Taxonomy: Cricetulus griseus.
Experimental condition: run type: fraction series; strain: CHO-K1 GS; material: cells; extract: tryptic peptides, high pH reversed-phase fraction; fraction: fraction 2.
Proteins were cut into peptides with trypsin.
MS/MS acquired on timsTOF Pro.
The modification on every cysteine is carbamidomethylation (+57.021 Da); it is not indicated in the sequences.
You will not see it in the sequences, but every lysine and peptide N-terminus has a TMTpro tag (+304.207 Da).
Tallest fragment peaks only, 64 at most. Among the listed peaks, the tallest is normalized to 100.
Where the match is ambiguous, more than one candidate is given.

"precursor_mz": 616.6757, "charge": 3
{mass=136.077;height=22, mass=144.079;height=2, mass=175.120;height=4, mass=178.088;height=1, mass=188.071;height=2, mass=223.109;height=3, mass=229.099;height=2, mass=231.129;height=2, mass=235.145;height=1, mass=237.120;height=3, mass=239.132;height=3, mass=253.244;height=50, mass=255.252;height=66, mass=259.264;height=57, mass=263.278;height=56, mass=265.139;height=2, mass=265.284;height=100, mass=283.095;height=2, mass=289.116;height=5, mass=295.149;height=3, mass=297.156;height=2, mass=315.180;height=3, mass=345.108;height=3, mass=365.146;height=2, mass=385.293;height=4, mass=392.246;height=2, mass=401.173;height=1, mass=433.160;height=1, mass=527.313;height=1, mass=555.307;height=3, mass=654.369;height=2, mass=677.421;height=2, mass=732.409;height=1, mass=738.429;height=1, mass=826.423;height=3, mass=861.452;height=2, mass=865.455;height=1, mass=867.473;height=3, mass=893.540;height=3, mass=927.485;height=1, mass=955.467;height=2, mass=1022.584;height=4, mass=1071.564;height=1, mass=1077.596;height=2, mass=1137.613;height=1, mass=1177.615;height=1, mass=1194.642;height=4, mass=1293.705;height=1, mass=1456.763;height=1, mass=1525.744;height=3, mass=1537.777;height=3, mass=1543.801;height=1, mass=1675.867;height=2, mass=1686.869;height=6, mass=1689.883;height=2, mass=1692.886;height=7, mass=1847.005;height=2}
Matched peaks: {"y1 +R": 175.120, "y7": 738.429, "y13": 1293.705, "y14 +Y": 1456.763, "b1 +S": 392.246, "b2 +Y": 555.307, "a2": 527.313, "Y immonium": 136.077}
Possible peptides:
#1 SYGLGAEQRPPAAAR (confidence 90%)
PTMs: only the fixed ones
Monoisotopic mass: 1846.9974 Da
Mass error: +4.2 ppm
Share of listed intensity explained: 8%
Taxon: Cricetulus griseus